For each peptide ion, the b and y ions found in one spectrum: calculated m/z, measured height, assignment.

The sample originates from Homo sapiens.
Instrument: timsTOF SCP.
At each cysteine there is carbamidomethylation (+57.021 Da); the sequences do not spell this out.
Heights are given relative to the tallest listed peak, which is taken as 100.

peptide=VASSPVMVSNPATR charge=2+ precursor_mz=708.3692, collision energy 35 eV
> 258.145;41.1 (b3+)
> 345.177;42.9 (b4+)
> 442.230;37.5 (b5+)
> 444.257;37.9 (y4+)
> 541.298;62.5 (b6+)
> 558.299;34.7 (y5+)
> 645.331;100.0 (y6+)
> 672.339;42.0 (b7+)
> 744.400;56.2 (y7+)
> 771.407;20.1 (b8+)
> 875.440;61.6 (y8+)
> 974.509;12.3 (y9+)
> 1071.562;27.4 (y10+)
> 1140.572;29.2 (b12+)
> 1158.594;37.9 (y11+)
> 1245.626;24.7 (y12+)
> 1316.663;25.6 (y13+)

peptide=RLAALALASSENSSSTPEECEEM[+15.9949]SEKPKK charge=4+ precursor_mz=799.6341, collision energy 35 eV
> 298.698;61.9 (b6++)
> 355.240;55.5 (b7++)
> 372.261;29.5 (y3+)
> 390.758;94.2 (b8++)
> 412.267;26.0 (b4+)
> 434.274;45.1 (b9++)
> 477.790;50.3 (b10++)
> 525.351;48.6 (b5+)
> 542.311;65.9 (b11++)
> 596.388;54.3 (b6+)
> 599.333;57.2 (b12++)
> 642.849;68.8 (b13++)
> 709.472;60.7 (b7+)
> 780.509;32.4 (b8+)
> 818.863;100.0 (y13++)
> 867.541;37.0 (b9+)
> 954.573;42.8 (b10+)
> 956.419;93.1 (y16++)
> 999.935;64.2 (y17++)
> 1056.957;30.1 (y18++)
> 1121.478;60.7 (y19++)
> 1244.029;32.4 (y22++)

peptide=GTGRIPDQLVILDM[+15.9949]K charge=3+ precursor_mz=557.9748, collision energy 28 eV
> 409.175;21.6 (y3+)
> 413.214;81.5 (b8++)
> 424.252;51.2 (y7++)
> 469.756;54.9 (b9++)
> 485.283;48.8 (b5+)
> 519.291;100.0 (b10++)
> 522.259;48.8 (y4+)
> 575.833;64.8 (b11++)
> 594.321;54.9 (y10++)
> 635.343;58.0 (y5+)
> 697.363;38.3 (b7+)
> 734.412;38.3 (y6+)
> 757.424;46.9 (y13++)
> 825.421;41.4 (b8+)